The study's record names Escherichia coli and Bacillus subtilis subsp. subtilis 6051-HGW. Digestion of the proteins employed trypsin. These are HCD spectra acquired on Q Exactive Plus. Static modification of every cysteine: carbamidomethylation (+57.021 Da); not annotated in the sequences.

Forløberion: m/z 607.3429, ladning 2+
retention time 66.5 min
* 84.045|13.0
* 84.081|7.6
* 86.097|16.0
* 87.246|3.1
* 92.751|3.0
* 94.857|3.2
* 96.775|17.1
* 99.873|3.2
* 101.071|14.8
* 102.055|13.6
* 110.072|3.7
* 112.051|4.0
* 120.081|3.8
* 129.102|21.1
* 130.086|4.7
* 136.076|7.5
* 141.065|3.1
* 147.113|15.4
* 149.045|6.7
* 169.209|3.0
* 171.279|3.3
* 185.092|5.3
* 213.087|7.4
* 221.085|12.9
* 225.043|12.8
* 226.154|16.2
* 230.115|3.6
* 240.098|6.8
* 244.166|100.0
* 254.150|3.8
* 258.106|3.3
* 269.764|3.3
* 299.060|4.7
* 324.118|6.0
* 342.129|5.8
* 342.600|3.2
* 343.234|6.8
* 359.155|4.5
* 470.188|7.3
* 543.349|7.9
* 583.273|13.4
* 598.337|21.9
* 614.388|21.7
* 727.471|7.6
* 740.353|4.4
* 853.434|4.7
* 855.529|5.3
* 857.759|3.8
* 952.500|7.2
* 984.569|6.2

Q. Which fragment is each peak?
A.
- y2, 244.166
- precursor-H2O^2+, 598.337
- y6, 614.388
- y1-H2O, 129.102
- y2-H2O, 226.154
- imm(L/I), 86.097
- y1, 147.113
- a1, 101.071
- imm(E), 102.055
- b5-NH3, 583.273
- imm(E-H2O), 84.045
- y5, 543.349
- y7, 727.471
- imm(K-NH3), 84.081
- b2-NH3, 213.087
- b4-NH3, 470.188
- y3, 343.234
- internal EQ-H2O, 240.098
- y9, 984.569
- b3-NH3, 342.129
- y8, 855.529
- y1-NH3, 130.086
- b8-H2O, 853.434
- b3, 359.155
- b7-H2O, 740.353
- b2, 230.115
- internal EQ, 258.106

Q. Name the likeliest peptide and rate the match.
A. QTEQIASLVPK (almost certain, 99%)